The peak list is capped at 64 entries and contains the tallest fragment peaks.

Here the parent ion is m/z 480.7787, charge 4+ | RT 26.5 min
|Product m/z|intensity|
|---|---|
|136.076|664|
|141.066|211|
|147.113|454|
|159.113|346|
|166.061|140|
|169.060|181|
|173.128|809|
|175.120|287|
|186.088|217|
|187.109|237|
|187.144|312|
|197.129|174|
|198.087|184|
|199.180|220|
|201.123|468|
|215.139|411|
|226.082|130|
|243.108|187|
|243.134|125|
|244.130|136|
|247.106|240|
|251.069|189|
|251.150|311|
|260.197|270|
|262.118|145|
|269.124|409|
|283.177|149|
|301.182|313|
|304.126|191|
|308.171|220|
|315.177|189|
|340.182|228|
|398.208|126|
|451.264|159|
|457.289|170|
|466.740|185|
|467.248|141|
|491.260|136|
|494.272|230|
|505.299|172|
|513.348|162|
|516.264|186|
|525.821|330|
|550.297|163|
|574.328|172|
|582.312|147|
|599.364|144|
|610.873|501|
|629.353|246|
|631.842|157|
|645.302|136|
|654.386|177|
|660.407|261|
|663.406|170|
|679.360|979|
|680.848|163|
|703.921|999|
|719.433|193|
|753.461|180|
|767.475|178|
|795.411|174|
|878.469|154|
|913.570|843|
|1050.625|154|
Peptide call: ANGATVSVGIHPSKVEIIK, 99%
Elemental formula: C85H146N24O26
Monoisotopic mass: 1919.0840 Da
Error: +0.9 ppm
Explained intensity: 33%
Bonds covered: 11 of 18
From protein: KOW domain-containing protein (pdam_00007177, A0A3M6USA5)
Stretches of unproven order: A1-N2, A4-T5, G9-I10, P12-E16
Annotation:
147.113: y1
169.060: b2-NH3
186.088: b2
187.144: y3(2+)
226.082: b3-NH3
243.108: b3
244.130: int SVG
260.197: y2
308.171: int GIH
457.289: y8(2+)
525.821: y9(2+)
610.873: y11(2+)
660.407: y12(2+)
703.921: y13(2+)
753.461: y14(2+)
913.570: y8
1050.625: y9

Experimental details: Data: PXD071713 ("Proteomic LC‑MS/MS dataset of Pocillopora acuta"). The analysed material came from Pocillopora acuta. Experimental condition: material: whole larvae (pool of 10); time: planula larva. Digestion protease: trypsin. Fragmentation: HCD; instrument: Q Exactive HF.